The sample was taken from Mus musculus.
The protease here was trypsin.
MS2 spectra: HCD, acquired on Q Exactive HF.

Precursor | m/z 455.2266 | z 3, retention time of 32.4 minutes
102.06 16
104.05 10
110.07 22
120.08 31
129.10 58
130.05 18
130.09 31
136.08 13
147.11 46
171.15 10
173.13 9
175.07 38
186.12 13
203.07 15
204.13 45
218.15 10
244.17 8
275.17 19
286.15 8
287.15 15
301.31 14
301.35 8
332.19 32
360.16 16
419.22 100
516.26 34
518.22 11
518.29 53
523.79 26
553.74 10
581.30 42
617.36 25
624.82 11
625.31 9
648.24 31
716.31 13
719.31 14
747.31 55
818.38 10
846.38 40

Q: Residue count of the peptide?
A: It contains 14 residues.

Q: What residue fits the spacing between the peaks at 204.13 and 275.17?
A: It works out to 71.04, which fits alanine (A) (residue mass 71.04).

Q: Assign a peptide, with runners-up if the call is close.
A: DSDCRAVVVSGAGK [near certain, 99%]

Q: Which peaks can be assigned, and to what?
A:
129.10,y1-H2O
130.09,y1-NH3
147.11,y1
175.07,a2
186.12,y2-H2O
203.07,b2
204.13,y2
275.17,y3
332.19,y4
419.22,y5
518.29,y6
523.79,y11^2
581.30,y12^2
617.36,y7
624.82,y13^2
648.24,b6
719.31,a7
747.31,b7
818.38,a8
846.38,b8

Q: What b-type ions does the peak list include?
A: b2, b6, b7 and b8.

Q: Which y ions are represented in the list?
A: y1, y2, y3, y4, y5, y6, y7, y11, y12 and y13.

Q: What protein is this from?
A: Delta(3,5)-Delta(2,4)-dienoyl-CoA isomerase, mitochondrial (Ech1, O35459), residues 98 to 111.